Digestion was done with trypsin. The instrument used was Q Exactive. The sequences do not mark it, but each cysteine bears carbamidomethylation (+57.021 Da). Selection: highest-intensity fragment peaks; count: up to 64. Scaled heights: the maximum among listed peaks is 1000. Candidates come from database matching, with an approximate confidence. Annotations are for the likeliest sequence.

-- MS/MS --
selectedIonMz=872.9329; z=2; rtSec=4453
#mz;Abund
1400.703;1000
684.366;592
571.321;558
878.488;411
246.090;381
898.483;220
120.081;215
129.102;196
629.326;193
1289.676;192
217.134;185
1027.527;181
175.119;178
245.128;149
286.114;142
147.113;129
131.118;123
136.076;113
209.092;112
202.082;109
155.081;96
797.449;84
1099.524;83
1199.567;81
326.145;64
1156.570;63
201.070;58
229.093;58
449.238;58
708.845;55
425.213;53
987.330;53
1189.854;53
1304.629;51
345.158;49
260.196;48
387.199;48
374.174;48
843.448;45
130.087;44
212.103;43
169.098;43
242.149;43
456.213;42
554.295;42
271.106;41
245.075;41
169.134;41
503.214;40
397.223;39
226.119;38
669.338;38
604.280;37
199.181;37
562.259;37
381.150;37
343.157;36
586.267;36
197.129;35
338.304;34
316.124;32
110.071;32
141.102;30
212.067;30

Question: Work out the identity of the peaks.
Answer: [(175.119, "y1+"), (387.199, "y3+"), (684.366, "y6+"), (797.449, "y7+"), (1156.570, "y10+"), (1400.703, "y12+"), (246.090, "b2+"), (345.158, "b3+"), (169.134, "int. VP-CO"), (197.129, "int. VP"), (217.134, "int. PF-CO"), (245.128, "int. PF"), (503.214, "int. PFEE"), (120.081, "Imm-F")]

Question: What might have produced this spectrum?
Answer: MNVPFEETLPSLPDR (0.99)

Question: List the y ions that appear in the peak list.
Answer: y1, y3, y6, y7, y10 and y12.

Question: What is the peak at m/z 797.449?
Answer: Peak m/z 797.449 -> y7+: the last 7 residues (LPSLPDR), charge 1+.